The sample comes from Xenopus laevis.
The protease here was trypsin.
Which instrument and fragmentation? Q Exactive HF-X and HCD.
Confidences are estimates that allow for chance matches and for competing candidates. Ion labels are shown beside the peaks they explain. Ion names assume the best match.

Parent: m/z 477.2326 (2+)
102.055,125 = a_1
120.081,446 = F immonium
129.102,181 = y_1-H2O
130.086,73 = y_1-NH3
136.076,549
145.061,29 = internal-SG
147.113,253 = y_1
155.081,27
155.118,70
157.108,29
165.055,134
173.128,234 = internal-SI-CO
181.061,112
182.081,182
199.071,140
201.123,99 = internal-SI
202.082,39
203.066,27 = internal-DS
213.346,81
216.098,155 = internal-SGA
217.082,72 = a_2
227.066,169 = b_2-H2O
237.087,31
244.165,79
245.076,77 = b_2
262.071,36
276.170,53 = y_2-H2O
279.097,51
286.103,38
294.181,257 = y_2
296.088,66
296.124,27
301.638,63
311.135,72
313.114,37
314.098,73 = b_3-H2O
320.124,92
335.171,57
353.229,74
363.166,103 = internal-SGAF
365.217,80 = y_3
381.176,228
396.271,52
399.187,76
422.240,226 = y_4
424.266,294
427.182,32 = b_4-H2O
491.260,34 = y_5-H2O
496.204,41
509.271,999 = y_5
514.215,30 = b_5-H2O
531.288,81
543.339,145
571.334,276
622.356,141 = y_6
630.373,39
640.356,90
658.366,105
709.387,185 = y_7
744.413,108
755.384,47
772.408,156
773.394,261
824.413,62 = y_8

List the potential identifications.
EDSISGAFK (confident, 99%)